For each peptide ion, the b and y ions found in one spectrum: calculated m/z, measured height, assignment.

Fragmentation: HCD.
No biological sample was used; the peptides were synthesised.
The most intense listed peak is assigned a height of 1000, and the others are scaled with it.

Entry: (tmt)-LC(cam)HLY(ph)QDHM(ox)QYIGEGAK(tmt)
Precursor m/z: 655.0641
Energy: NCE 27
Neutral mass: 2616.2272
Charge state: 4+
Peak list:
224.160: 40 (y(2)++)
252.671: 30 (y(3)++)
317.192: 10 (y(4)++)
320.676: 30 (b(3)++)
345.703: 30 (y(5)++)
376.276: 300 (y(1))
377.218: 40 (b(4)++)
402.245: 30 (y(6)++)
447.313: 160 (y(2))
459.539: 20 (b(8)+++)
498.732: 30 (b(5)++)
504.334: 560 (y(3))
508.551: 50 (b(9)+++)
551.237: 460 (b(10)+++)
605.591: 1000 (b(11)+++)
620.275: 30 (b(7)++)
633.377: 170 (y(4))
640.344: 50 (b(3))
643.286: 330 (b(12)+++)
662.293: 190 (b(13)+++)
688.805: 70 (b(8)++)
690.398: 860 (y(5))
705.307: 270 (b(14)+++)
724.314: 120 (b(15)+++)
747.994: 20 (b(16)+++)
762.322: 60 (b(9)++)
803.482: 150 (y(6))
826.352: 70 (b(10)++)
907.883: 220 (b(11)++)
932.911: 40 (y(13)++)
964.425: 110 (b(12)++)
966.546: 30 (y(7))
992.936: 70 (b(13)++)
1057.457: 30 (b(14)++)
1057.982: 30 (y(15)++)
//

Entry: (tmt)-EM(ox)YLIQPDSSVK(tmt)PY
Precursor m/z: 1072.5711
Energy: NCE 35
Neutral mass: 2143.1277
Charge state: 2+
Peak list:
279.134: 212 (y(2))
359.213: 1000 (b(1))
506.248: 333 (b(2))
636.392: 682 (y(3))
669.312: 409 (b(3))
735.460: 151 (y(4))
782.396: 576 (b(4))
822.492: 136 (y(5))
895.480: 364 (b(5))
909.524: 424 (y(6))
933.508: 197 (b(12)++)
1023.538: 288 (b(6))
1024.551: 136 (y(7))
1120.591: 30 (b(7))
1121.604: 606 (y(8))
1235.618: 30 (b(8))
1249.663: 106 (y(9))
1362.747: 45 (y(10))
1475.831: 30 (y(11))
//

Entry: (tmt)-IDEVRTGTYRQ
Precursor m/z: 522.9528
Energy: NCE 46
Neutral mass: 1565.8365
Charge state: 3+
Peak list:
147.076: 60 (y(1))
303.178: 40 (y(2))
343.254: 180 (b(1))
421.750: 50 (b(5)++)
441.233: 20 (y(7)++)
458.281: 1000 (b(2))
466.241: 80 (y(3))
490.767: 120 (y(8)++)
500.785: 50 (b(7)++)
551.309: 80 (b(8)++)
555.289: 60 (y(9)++)
567.289: 50 (y(4))
587.324: 560 (b(3))
612.802: 20 (y(10)++)
624.310: 190 (y(5))
632.840: 30 (b(9)++)
686.392: 80 (b(4))
725.358: 200 (y(6))
//

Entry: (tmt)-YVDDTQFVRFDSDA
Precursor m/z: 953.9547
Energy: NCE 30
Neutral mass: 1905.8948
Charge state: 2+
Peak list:
205.082: 26 (y(2))
393.234: 474 (b(1))
492.302: 231 (b(2))
554.209: 26 (y(5))
607.329: 731 (b(3))
677.354: 218 (b(9)++)
710.310: 90 (y(6))
722.356: 820 (b(4))
750.888: 51 (b(10)++)
808.401: 872 (b(11)++)
823.404: 64 (b(5))
851.917: 51 (b(12)++)
909.431: 1000 (b(13)++)
951.462: 231 (b(6))
956.447: 77 (y(8))
1098.531: 154 (b(7))
1185.553: 436 (y(10))
1197.599: 128 (b(8))
1300.580: 295 (y(11))
1415.607: 90 (y(12))
1514.676: 103 (y(13))
//

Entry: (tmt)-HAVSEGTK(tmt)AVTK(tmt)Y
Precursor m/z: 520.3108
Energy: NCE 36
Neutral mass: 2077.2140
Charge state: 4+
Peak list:
184.118: 80 (b(1)++)
219.637: 190 (b(2)++)
269.171: 200 (b(3)++)
312.687: 210 (b(4)++)
367.229: 570 (b(1))
377.208: 90 (b(5)++)
405.719: 70 (b(6)++)
438.266: 1000 (b(2))
537.335: 320 (b(3))
539.339: 20 (y(2))
624.367: 90 (b(4))
634.903: 50 (y(7)++)
640.387: 200 (y(3))
663.413: 350 (y(8)++)
719.925: 30 (b(10)++)
727.935: 180 (y(9)++)
753.409: 20 (b(5))
771.451: 700 (y(10)++)
820.985: 50 (y(11)++)
//

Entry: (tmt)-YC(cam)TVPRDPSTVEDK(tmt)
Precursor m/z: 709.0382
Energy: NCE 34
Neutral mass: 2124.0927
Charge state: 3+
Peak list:
376.276: 500 (y(1))
393.234: 100 (b(1))
491.303: 200 (y(2))
503.771: 100 (b(6)++)
561.284: 1000 (b(7)++)
620.345: 200 (y(3))
654.312: 200 (b(3))
686.867: 100 (y(10)++)
719.414: 100 (y(4))
753.380: 400 (b(4))
817.906: 100 (b(12)++)
866.940: 100 (y(13)++)
875.419: 300 (b(13)++)
1004.546: 300 (y(7))
//

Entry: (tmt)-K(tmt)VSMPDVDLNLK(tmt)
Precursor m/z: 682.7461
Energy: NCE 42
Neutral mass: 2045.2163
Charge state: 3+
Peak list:
294.218: 150 (b(1)++)
343.752: 210 (b(2)++)
376.276: 670 (y(1))
387.268: 780 (b(3)++)
452.788: 320 (b(4)++)
489.360: 370 (y(2))
501.315: 20 (b(5)++)
558.828: 1000 (b(6)++)
587.428: 220 (b(1))
603.403: 410 (y(3))
608.362: 80 (b(7)++)
665.876: 660 (b(8)++)
686.497: 110 (b(2))
716.487: 250 (y(4))
722.418: 50 (b(9)++)
773.529: 190 (b(3))
779.439: 50 (b(10)++)
831.514: 180 (y(5))
904.569: 120 (b(4))
930.582: 80 (y(6))
1045.609: 40 (y(7))
1116.649: 90 (b(6))
1142.662: 90 (y(8))
1330.744: 50 (b(8))
//